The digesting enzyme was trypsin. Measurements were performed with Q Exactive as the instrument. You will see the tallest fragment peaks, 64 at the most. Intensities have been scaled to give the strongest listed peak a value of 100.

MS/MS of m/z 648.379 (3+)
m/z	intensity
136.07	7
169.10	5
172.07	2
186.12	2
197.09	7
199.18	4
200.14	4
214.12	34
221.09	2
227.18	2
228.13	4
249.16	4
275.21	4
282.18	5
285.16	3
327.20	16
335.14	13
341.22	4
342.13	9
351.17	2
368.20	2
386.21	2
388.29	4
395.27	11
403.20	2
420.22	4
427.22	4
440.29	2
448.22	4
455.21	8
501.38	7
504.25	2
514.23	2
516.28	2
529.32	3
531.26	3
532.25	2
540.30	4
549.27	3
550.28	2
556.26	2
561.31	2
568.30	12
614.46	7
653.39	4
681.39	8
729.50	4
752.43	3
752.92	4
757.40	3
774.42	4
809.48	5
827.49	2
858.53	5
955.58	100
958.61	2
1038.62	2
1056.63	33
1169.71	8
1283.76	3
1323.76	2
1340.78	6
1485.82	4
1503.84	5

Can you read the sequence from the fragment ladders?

At charge 3+, a precursor m/z of 648.379 gives a neutral mass of 1942.115 Da.

y ions: C-terminus first, starting mass water plus a proton (19.018):
y2 275.21: +256.19 = perhaps K + K
y3 388.29: +113.08 = L/I
y4 501.38: +113.09 = L/I
y5 614.46: +113.08 = L/I
y7 858.53: +244.07 = tentatively D + E, or M(+15.99) + P, order unknown
y8 955.58: +97.05 = P
y9 1056.63: +101.05 = T
y10 1169.71: +113.08 = L/I
y11 1283.76: +114.05 = N
y12 1340.78: +57.02 = G
y13 1503.84: +163.06 = Y
From the final y ion to the full peptide (MH+): 439.28 = a stretch of undetermined residues

b series (read from the N-terminus; start 1.007, a proton):
b2 214.12: +213.11 = tentatively G + R, or N + V, order unknown
b3 327.20: +113.08 = L/I
b4 440.29: +113.09 = L/I
b(n) 774.42: +334.13 = a stretch of undetermined residues

What the steps support is [213.11 Da]LLYGNLTP[244.07 Da]LLL[256.19 Da]; they leave the rest open. L stands for leucine or isoleucine, which have the same mass.

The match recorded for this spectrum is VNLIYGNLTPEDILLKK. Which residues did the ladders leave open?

VN accounts for the 213.11 gap (calc. 213.111).
ED accounts for the 244.07 gap (calc. 244.070).
KK accounts for the 256.19 gap (calc. 256.190).
Calculated mass 1942.114 Da; observed 1942.115 Da.

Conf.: 99%
Annotated peaks: y2 at 275.21; y3 at 388.29; y4 at 501.38; y5 at 614.46; y7 at 858.53; y8 at 955.58; y9 at 1056.63; y10 at 1169.71; y11 at 1283.76; y12 at 1340.78; y13 at 1503.84; y13++ at 752.43; b2 at 214.12; b3 at 327.20; b4 at 440.29; b7 at 774.42; y9-H2O at 1038.62; y12-NH3 at 1323.76; y13-H2O at 1485.82; b2-NH3 at 197.09; a2 at 186.12; internal-GN at 172.07; internal-LI-CO at 199.18; internal-NL-CO at 200.14; internal-YG at 221.09; internal-LI at 227.18; internal-NL at 228.13; internal-GNL at 285.16; internal-YGN at 335.14; internal-NLI at 341.22; internal-PED at 342.13; internal-GNLT at 386.21; internal-IYGN at 448.22; internal-PEDI at 455.21; internal-PEDIL at 568.30; internal-PEDILL at 681.39